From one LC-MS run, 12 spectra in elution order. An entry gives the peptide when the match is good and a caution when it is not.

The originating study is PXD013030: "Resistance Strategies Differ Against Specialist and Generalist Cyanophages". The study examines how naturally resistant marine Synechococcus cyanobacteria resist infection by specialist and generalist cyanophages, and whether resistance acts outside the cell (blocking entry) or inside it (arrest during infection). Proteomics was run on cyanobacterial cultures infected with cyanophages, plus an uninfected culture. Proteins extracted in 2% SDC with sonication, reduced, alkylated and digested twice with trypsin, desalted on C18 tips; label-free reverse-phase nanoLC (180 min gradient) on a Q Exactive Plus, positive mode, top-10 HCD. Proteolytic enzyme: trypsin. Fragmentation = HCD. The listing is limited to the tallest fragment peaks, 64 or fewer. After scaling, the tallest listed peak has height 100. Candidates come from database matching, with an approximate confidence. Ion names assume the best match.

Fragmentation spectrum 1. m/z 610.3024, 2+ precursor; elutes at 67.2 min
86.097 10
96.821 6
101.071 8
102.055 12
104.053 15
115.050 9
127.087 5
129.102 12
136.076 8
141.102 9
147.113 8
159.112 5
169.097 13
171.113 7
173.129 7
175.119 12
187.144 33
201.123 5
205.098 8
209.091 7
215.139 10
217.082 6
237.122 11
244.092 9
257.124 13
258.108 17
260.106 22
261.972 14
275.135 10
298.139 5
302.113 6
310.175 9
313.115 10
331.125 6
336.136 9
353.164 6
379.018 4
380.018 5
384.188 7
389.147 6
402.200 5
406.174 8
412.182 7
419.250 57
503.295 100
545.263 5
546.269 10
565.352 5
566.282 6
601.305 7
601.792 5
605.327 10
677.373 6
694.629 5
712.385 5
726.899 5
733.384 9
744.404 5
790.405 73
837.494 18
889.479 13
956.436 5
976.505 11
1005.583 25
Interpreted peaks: 86.097 [imm L/I], 101.071 [imm Q], 102.055 [imm E], 115.050 [b2], 175.119 [y1], 244.092 [b3], 313.115 [b4-H2O], 331.125 [b4], 412.182 [b5-H2O], 601.792 [p-NH3 2+], 605.327 [y5], 733.384 [y6], 790.405 [y7], 889.479 [y8], 976.505 [y9]
Putative IDs:
- GGESVGQS[+27.9949]TLTR, 40%
- GGESVGQST[+27.9949]LTR, 25%
- GGESVGQSTLT[+27.9949]R, 25%

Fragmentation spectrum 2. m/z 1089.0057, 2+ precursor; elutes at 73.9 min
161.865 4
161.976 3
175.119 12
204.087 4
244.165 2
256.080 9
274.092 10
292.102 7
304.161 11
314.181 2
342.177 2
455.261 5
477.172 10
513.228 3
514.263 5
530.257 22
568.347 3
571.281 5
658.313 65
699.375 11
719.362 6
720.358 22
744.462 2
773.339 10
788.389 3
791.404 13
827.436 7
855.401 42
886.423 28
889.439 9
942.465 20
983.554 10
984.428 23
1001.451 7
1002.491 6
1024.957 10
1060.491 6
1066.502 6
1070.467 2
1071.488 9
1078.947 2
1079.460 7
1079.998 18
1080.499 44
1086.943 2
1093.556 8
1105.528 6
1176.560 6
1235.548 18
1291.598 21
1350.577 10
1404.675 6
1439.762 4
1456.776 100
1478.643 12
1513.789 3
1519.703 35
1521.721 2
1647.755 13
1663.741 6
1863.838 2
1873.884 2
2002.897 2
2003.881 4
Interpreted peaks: 175.119 [y1], 304.161 [y2], 314.181 [b3], 513.228 [y4-NH3], 514.263 [b5], 530.257 [y4], 658.313 [y6], 699.375 [b6], 773.339 [y7], 827.436 [b7], 886.423 [y8], 942.465 [b8], 984.428 [y9-NH3], 1001.451 [y9], 1024.957 [y18 2+], 1079.998 [p-H2O 2+], 1080.499 [p-NH3 2+], 1105.528 [b9], 1176.560 [b10], 1235.548 [y11], 1291.598 [b11], 1350.577 [y12], 1404.675 [b12], 1478.643 [y13], 1519.703 [b13], 1647.755 [b15], 1663.741 [y14], 1863.838 [y16], 2002.897 [b18]
Putative IDs:
- KGQAEK[+57.0215]QDYADIDGAPEER, 70%
- another sequence or form, 30%

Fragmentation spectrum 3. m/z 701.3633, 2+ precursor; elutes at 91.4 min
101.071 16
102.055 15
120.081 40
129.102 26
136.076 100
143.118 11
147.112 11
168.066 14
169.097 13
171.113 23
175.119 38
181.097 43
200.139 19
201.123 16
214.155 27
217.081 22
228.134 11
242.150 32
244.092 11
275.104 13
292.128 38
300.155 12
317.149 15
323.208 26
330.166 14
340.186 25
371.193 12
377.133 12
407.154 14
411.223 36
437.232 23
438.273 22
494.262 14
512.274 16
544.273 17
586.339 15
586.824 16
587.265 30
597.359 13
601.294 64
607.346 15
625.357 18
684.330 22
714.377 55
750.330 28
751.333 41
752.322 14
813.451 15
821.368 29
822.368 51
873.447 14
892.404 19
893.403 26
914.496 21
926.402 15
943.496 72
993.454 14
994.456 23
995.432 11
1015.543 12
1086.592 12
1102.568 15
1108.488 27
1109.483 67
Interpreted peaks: 102.055 [imm E], 129.102 [y1-H2O], 143.118 [a2], 147.112 [y1], 171.113 [b2], 300.155 [b3], 544.273 [y6], 601.294 [y7], 714.377 [y8], 813.451 [y9], 914.496 [y10], 1015.543 [y11], 1102.568 [y12]
Putative IDs:
- LGESTTVLGPN[+0.9840]GAGK, 85%
- another sequence or form, 15%
Monoisotopic mass: 1400.7147 Da
Order taken from the database: L1-G2, P10-G14

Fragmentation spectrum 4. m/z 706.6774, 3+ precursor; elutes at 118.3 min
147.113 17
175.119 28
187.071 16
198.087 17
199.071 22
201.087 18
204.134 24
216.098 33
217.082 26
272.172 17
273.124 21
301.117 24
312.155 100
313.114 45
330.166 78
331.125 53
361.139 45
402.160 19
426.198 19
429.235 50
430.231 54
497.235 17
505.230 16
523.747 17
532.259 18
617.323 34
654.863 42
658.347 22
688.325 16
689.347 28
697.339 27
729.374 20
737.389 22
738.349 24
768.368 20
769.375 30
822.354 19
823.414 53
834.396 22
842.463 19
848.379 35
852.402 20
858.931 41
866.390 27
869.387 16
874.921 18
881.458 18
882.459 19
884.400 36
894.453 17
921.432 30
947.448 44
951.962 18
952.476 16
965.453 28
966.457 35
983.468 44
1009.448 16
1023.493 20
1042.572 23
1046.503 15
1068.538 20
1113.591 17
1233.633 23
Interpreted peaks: 147.113 [y1], 198.087 [b2-H2O], 199.071 [b2-NH3], 216.098 [b2], 301.117 [int. NDA], 313.114 [b3-H2O], 331.125 [b3], 402.160 [b4], 658.347 [y12 2+], 729.374 [y6], 737.389 [y14 2+], 823.414 [y16 2+], 842.463 [y7], 858.931 [y17 2+], 894.453 [y18 2+], 951.962 [y19 2+], 1042.572 [y9]
Putative IDs:
- TNDAAGDGTTTATVLAH[+57.0215]AM[+15.9949]VK, 60%
- TNDAAGDGTTTATVLAHAM[+15.9949]VK[+57.0215], 10%
- another sequence or form, 30%

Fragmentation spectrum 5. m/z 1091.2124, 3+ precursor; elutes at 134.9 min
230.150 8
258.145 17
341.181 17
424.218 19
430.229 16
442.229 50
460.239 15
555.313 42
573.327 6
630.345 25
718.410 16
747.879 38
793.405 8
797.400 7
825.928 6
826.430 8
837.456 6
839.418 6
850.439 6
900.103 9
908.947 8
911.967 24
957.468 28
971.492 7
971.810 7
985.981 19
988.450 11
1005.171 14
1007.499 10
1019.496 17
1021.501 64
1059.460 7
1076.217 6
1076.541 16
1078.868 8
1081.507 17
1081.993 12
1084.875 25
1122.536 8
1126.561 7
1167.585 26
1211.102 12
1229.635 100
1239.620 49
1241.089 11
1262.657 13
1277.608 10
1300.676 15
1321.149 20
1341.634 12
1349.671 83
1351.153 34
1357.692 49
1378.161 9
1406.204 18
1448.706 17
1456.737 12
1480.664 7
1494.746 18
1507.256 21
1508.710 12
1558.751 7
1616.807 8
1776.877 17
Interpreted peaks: none
Putative IDs: no reliable match

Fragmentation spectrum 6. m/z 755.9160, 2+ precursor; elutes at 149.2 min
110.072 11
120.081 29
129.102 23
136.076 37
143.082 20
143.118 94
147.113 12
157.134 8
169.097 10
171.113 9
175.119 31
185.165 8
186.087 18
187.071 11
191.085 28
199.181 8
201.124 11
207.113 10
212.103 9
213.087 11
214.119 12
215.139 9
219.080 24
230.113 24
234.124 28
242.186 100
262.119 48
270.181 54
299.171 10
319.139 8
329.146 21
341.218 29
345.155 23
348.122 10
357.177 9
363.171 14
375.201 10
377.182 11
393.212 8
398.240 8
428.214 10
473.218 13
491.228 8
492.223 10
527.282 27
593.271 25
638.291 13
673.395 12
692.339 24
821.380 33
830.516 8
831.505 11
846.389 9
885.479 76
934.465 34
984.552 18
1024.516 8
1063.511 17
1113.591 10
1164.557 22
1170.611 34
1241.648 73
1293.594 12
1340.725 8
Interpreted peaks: 143.118 [a1], 171.113 [b1], 175.119 [y1], 186.087 [int. QG], 187.071 [int. GE], 201.124 [int. SL], 213.087 [int. PD], 242.186 [a2], 270.181 [b2], 299.171 [int. LQG], 341.218 [b3], 357.177 [int. VAGE], 398.240 [b4], 527.282 [b5], 673.395 [y6], 885.479 [y8], 984.552 [y9], 1113.591 [y10], 1170.611 [y11], 1241.648 [y12], 1340.725 [y13]
Putative IDs:
- [+57.0215]-IVAGEVPDSLQGLR, 85%
- another sequence or form, 15%
Monoisotopic mass: 1509.8151 Da
Order taken from the database: P7-D8, S9-L13

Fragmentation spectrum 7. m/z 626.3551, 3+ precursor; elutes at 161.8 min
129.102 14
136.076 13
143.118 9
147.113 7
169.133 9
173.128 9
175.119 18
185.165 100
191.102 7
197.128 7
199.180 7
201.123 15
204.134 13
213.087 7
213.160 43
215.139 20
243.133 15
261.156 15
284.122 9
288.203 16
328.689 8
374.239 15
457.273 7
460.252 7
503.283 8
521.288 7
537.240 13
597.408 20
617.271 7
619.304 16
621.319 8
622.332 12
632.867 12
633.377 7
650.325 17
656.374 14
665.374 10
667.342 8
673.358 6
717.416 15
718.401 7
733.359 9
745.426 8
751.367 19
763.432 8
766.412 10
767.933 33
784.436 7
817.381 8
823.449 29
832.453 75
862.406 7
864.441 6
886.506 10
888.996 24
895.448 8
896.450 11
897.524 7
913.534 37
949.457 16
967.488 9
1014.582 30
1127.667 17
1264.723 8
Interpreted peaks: 129.102 [y1-H2O], 147.113 [y1], 169.133 [int. PV-CO], 173.128 [int. VT-CO], 185.165 [a2], 197.128 [int. PV], 201.123 [int. VT], 204.134 [y2], 213.160 [b2], 215.139 [int. LT], 243.133 [int. LE], 261.156 [y3], 374.239 [y4], 457.273 [y9 2+], 503.283 [y5], 632.867 [y12 2+], 717.416 [y7], 767.933 [y16 2+], 823.449 [y17-H2O 2+], 832.453 [y17 2+], 888.996 [y18 2+], 913.534 [y9], 1014.582 [y10], 1127.667 [y11], 1264.723 [y12]
Putative IDs:
- VLEGAAAHLTPVTLELGGK via the M+1 peak, 99%
Monoisotopic mass: 1875.0466 Da
Order taken from the database: G4-A7, P11-V12, T13-L14

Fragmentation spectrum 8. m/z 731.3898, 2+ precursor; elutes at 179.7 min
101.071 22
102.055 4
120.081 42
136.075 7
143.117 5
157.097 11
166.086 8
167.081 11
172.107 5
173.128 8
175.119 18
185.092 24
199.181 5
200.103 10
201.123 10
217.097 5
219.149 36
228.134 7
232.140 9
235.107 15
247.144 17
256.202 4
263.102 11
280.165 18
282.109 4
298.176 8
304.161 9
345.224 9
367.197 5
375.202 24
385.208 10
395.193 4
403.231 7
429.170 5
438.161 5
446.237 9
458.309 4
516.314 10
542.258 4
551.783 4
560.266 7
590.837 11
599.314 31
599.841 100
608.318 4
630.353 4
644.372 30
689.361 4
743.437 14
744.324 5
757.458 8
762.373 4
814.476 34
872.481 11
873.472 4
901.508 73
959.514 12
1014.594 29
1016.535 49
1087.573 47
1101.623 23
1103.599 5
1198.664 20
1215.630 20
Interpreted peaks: 101.071 [imm Q], 102.055 [imm E], 120.081 [imm F], 175.119 [y1], 219.149 [a2], 232.140 [y2], 247.144 [b2], 345.224 [y3], 375.202 [b3], 446.237 [b4], 458.309 [y4], 599.314 [y12-H2O 2+], 608.318 [y12 2+], 644.372 [y6], 743.437 [y7], 872.481 [y8], 959.514 [y9], 1016.535 [y10], 1087.573 [y11], 1215.630 [y12]
Putative IDs:
- FVQAGSEVS[+27.9949]ALLGR, 90%
Monoisotopic mass: 1460.7623 Da
Order taken from the database: F1-V2, S9-A10

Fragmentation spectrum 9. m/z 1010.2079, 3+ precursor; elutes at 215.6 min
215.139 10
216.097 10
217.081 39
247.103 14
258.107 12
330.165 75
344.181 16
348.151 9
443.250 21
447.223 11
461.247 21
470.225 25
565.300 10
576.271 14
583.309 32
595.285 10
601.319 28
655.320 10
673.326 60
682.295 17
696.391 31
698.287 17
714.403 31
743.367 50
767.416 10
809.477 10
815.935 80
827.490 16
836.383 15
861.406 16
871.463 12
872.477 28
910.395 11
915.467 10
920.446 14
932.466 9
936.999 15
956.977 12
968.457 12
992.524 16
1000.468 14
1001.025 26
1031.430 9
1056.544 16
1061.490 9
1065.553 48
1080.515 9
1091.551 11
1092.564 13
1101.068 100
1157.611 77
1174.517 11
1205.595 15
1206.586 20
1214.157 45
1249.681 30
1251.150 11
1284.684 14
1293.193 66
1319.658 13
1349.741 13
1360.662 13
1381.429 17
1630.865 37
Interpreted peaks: 217.081 [b2], 258.107 [int. EQ], 330.165 [b3], 443.250 [b4], 583.309 [b6-H2O], 601.319 [b6], 696.391 [b7-H2O], 714.403 [b7], 743.367 [y6], 767.416 [y13 2+], 809.477 [b8-H2O], 815.935 [y14 2+], 827.490 [b8], 871.463 [y7], 872.477 [y15 2+], 936.999 [y16 2+], 992.524 [y17-NH3 2+], 1001.025 [y17 2+], 1056.544 [y9], 1065.553 [y18 2+], 1092.564 [y19-NH3 2+], 1101.068 [y19 2+], 1157.611 [y20 2+], 1214.157 [y21 2+], 1249.681 [y22 2+], 1293.193 [y23 2+], 1349.741 [y24 2+], 1630.865 [y14]
Putative IDs:
- SELLSALLAEQEIPHNLLNAKPENVER via the M+1 peak, 99%
Monoisotopic mass: 3026.6037 Da
Order taken from the database: S1-E2, H15-L18, N19-A20, P22-R27

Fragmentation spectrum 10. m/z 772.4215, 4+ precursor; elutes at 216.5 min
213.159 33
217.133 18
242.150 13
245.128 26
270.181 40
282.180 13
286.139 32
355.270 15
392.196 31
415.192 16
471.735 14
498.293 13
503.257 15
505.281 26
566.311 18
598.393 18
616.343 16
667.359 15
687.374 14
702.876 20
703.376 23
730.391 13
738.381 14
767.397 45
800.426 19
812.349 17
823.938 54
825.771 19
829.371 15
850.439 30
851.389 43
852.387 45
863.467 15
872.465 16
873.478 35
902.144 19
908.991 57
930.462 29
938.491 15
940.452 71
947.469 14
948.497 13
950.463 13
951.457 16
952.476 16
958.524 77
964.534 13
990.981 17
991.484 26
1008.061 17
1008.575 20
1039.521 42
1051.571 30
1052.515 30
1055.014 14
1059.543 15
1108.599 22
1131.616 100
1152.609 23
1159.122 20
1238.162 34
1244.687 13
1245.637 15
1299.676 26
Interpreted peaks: 213.159 [b2], 270.181 [b3], 286.139 [int. GID], 498.293 [b5], 667.359 [y13 2+], 702.876 [y14 2+], 703.376 [y14 2+ iso1], 767.397 [y15 2+], 823.938 [y16 2+], 825.771 [y25 3+], 863.467 [y26 3+], 873.478 [y17 2+], 908.991 [y18 2+], 958.524 [y19 2+], 1008.061 [y20 2+], 1051.571 [y21 2+], 1108.599 [y22 2+], 1159.122 [y23 2+], 1238.162 [y25 2+]
Putative IDs:
- IVGIDLGTTNSVVAVLEAGRPHVIANAEGGR via the M+1 peak, 98%
Monoisotopic mass: 3084.6680 Da
Order taken from the database: I1-V2, I4-D5, G7-T8, G19-R31

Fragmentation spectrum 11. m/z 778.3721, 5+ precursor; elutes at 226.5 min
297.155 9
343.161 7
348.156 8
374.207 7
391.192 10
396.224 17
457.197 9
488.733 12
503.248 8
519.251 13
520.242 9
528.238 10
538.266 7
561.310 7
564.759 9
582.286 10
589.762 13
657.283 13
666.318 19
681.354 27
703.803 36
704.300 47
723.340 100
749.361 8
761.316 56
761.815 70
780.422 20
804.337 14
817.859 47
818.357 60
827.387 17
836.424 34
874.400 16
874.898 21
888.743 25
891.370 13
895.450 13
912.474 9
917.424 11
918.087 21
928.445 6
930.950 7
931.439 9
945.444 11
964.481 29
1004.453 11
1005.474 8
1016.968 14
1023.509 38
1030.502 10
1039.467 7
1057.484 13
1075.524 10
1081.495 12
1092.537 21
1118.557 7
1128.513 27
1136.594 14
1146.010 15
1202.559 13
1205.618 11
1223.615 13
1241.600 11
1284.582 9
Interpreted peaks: 297.155 [b4], 343.161 [int. VDQ], 348.156 [int. SPY], 374.207 [int. PYL], 396.224 [b5], 488.733 [y7 2+], 503.248 [int. PYLE], 561.310 [y4], 582.286 [b7], 589.762 [y9 2+], 681.354 [b8], 703.803 [y12 2+], 704.300 [y12 2+ iso1], 761.316 [y13 2+], 761.815 [y13 2+ iso1], 780.422 [b9], 817.859 [y14 2+], 818.357 [y14 2+ iso1], 874.400 [y15 2+], 874.898 [y15 2+ iso1], 888.743 [y23 3+], 895.450 [b10], 930.950 [y16 2+], 1016.968 [y18 2+], 1023.509 [b11], 1081.495 [y19 2+], 1136.594 [b12], 1146.010 [y20 2+], 1202.559 [y21 2+], 1205.618 [b13-H2O], 1223.615 [b13]
Putative IDs:
- AGPAVDAVVDQISPYLEEGDLLIDGGNSDYHDTERR via the M+1 peak, 99%
Monoisotopic mass: 3885.8293 Da
Order taken from the database: A1-A4, D6-A7, P14-Y15, G19-D20, G25-N27, S28-D29, Y30-D32, T33-R36

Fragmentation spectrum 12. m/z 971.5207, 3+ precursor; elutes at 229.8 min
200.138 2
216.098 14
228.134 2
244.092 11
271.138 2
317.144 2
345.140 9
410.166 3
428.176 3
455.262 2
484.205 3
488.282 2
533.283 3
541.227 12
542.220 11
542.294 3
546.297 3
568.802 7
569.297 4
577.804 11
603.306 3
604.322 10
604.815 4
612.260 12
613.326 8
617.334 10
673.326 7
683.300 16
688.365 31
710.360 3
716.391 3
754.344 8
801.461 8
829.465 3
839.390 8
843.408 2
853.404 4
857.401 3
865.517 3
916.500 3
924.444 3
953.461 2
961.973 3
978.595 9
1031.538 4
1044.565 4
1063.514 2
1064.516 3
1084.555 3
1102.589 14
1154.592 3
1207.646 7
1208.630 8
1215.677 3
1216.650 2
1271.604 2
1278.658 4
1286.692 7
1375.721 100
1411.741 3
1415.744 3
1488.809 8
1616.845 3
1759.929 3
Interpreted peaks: 216.098 [a2], 244.092 [b2], 271.138 [int. AAQ], 317.144 [a3], 345.140 [b3], 428.176 [b4-H2O], 488.282 [y4], 542.220 [b5-H2O], 603.306 [y5], 604.322 [y10 2+], 688.365 [y12 2+], 716.391 [y6], 829.465 [y7], 839.390 [b8-H2O], 857.401 [b8], 916.500 [y8], 953.461 [b9-NH3], 1044.565 [y9], 1154.592 [b11], 1207.646 [y10], 1208.630 [b12-NH3], 1278.658 [y11], 1375.721 [y12], 1488.809 [y13], 1616.845 [y14]
Putative IDs:
- [+57.0215]-DATTNPSLILAAAQIPAYQSLIDEALR, 60%
- D[+57.0215]ATTNPSLILAAAQIPAYQSLIDEALR, 10%
- another sequence or form, 30%